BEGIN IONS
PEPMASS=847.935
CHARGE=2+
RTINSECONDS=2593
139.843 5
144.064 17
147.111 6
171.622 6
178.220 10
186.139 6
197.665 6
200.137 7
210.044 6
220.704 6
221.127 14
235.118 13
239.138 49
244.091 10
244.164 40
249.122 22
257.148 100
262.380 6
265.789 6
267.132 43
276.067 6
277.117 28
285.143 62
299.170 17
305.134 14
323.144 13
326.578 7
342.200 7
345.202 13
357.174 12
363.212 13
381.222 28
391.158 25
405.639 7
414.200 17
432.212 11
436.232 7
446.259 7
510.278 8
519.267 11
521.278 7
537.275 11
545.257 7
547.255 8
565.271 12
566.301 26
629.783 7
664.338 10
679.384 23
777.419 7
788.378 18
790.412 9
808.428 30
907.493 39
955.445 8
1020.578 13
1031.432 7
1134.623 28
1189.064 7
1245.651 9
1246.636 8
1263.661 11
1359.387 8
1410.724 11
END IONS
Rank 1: [+42.0106]-ELFENLVELGQHPK 0.70
Measured neutral mass: 1693.855 Da
Matched peaks:
m/z 144.064: a1
m/z 147.111: y1
m/z 235.118: int. HP
m/z 244.091: int. EN
m/z 244.164: y2
m/z 249.122: int. FE-CO
m/z 257.148: a2
m/z 267.132: b2-H2O
m/z 277.117: int. FE
m/z 285.143: b2
m/z 299.170: int. LGQ
m/z 323.144: int. GQH
m/z 342.200: int. LVE
m/z 357.174: int. ENL
m/z 363.212: y3-H2O
m/z 381.222: y3
m/z 391.158: int. FEN
m/z 414.200: b3-H2O
m/z 432.212: b3
m/z 566.301: y5
m/z 679.384: y6
m/z 788.378: b6
m/z 790.412: y7-H2O
m/z 808.428: y7
m/z 907.493: y8
m/z 1020.578: y9
m/z 1134.623: y10
m/z 1245.651: y11-H2O
m/z 1246.636: y11-NH3
m/z 1263.661: y11
m/z 1410.724: y12

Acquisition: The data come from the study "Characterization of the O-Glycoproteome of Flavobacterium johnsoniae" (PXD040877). organism=Flavobacterium johnsoniae UW101. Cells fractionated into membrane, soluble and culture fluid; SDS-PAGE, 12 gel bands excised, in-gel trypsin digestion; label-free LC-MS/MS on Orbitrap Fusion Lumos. Sample details: strain: UW101; material: soluble fraction; extract: SDS-PAGE gel bands, trypsin digest. Cleavage enzyme: trypsin. Instrument: Orbitrap Fusion Lumos.